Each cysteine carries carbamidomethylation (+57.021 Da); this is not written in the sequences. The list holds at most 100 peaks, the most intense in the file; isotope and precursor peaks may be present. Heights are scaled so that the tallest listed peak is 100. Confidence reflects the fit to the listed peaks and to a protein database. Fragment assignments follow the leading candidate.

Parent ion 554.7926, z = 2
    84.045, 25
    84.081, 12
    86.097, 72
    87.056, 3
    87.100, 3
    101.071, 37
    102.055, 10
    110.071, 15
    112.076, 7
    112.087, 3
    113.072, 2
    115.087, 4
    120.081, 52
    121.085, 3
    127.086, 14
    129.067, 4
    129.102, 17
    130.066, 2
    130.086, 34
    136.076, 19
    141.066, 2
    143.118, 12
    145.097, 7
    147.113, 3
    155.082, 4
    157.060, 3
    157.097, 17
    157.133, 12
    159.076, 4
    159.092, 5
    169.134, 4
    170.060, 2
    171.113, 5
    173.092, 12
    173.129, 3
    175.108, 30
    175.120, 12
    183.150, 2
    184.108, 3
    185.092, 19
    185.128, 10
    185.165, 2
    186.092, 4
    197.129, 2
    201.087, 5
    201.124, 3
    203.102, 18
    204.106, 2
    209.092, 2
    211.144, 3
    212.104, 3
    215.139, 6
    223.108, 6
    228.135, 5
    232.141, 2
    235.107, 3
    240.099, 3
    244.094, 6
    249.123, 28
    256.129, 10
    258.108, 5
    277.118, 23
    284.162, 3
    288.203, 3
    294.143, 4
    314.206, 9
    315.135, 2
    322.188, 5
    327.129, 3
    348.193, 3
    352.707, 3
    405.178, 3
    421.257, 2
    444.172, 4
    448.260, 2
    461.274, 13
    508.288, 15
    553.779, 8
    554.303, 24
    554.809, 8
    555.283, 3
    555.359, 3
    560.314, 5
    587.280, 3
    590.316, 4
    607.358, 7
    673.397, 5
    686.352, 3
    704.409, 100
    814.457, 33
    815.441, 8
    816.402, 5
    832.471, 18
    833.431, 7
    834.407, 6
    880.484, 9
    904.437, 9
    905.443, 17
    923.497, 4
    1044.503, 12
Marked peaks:
175.120	y1 +R
322.188	y2 +F
421.257	y3 +V
508.288	y4 +S
607.358	y5 +V
704.409	y6 +P
352.707	y6++
832.471	y7 +Q
277.118	b2 +FE
405.178	b3 +Q
814.457	y7-H2O
815.441	y7-NH3
249.123	a2
284.162	int PVS
84.045	E-H2O immonium
101.071	Q immonium
102.055	E immonium
112.087	R-NH3 immonium
120.081	F immonium
121.085	F immonium isotope
Hits:
  FEQPVSVFR [firm, 99%]
Modified residues: none
Elemental formula: C52H77N13O14
Theoretical neutral mass: 1107.5713 Da
Error: -0.6 ppm
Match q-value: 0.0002
Measured neutral mass: 1107.571 Da

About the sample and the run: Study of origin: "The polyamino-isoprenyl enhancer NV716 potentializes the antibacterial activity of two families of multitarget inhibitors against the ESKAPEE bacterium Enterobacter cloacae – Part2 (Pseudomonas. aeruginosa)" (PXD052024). Taxonomy: Pseudomonas aeruginosa BWHPSA046. Sample details: strain: PAO1; material: total cell lysate; extract: streptavidin enrichment of desthiobiotin-clicked proteins. Proteins were proteolysed with trypsin. For these measurements the instrument was Q Exactive Plus. Fragment m/z values are singly charged equivalents where a charge could be assigned, and as recorded otherwise.